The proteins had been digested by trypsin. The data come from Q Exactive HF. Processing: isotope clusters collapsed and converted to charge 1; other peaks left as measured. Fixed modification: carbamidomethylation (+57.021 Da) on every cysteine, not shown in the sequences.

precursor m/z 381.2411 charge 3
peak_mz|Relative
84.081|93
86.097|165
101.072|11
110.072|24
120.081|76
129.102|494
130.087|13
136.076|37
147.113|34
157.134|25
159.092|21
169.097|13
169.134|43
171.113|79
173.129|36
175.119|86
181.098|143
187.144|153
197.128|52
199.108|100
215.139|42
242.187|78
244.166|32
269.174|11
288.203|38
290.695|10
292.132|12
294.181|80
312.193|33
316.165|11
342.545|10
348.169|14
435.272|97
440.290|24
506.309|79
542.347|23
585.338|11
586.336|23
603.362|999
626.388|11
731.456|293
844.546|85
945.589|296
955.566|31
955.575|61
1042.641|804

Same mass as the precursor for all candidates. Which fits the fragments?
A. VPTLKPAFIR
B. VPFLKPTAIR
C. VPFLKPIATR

Final answer: A, VPTLKPAFIR. Matched b and y fragment ions: 10 for A, 5 for B and 4 for C.

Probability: 99%
Ions assigned: 603.36 = y(5), 1042.64 = y(9), 945.59 = y(8), 731.46 = y(6), 86.10 = imm. L/I, 187.14 = int TL-28, 181.10 = int PT-18, 199.11 = int PT, 435.27 = y(3), 84.08 = imm. K-17, 175.12 = y(1), 844.55 = y(7), 294.18 = int PTL-18, 171.11 = int PT-28, 506.31 = y(4), 242.19 = int LK, 120.08 = imm. F, 197.13 = b(2), 169.13 = a(2), 215.14 = int TL, 288.20 = y(2), 312.19 = int PTL, 440.29 = int PTLK, 586.34 = y(5)-17, 169.10 = int PA, 316.17 = int PAF